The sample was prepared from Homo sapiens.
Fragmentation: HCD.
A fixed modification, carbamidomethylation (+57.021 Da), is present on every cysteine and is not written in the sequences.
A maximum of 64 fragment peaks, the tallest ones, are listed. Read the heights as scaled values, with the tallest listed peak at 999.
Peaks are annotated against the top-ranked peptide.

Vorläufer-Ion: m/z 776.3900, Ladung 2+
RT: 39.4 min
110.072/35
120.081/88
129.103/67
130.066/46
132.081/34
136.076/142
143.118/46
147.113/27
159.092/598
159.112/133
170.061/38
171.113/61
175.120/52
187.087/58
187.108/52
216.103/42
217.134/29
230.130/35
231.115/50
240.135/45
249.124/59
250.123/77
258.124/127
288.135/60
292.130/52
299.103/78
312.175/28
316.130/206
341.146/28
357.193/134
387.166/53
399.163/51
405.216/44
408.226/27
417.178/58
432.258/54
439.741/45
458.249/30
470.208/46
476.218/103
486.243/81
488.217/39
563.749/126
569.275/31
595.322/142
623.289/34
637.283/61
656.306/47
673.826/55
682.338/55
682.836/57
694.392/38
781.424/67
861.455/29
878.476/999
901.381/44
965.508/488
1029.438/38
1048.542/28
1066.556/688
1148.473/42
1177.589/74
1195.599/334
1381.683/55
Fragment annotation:
y8: 878.476
y10: 1066.556
W immonium: 159.092
y9: 965.508
y11: 1195.599
internal WE: 316.130
y5: 595.322
Y immonium: 136.076
b3: 357.193
internal SV-CO: 159.112
internal AW: 258.124
y11-H2O: 1177.589
y7: 781.424
b2: 171.113
internal WE-CO: 288.135
internal WET: 417.178
y12-NH3^2: 682.836
y12-H2O^2: 682.338
y12: 1381.683
y4: 432.258
internal AWE: 387.166
y1: 175.120
internal SV: 187.108
b6-H2O: 656.306
a2: 143.118
y8^2: 439.741
internal AWET: 488.217
y6: 694.392
internal AW-CO: 230.130
b5-H2O: 569.275
y8-NH3: 861.455
y10-H2O: 1048.542
Rank 1: VAWETSPSVYSGIR (highly likely, 90%)
Formula: C70H106N18O22
Calculated monoisotopic mass: 1550.7729 Da
Precursor error: -4.8 ppm
Matched intensity: 75%
Cleavages seen: 10 of 13
Precursor neutral mass: 1550.765 Da
Order not fixed by the main ion series: V1-A2, S11-I13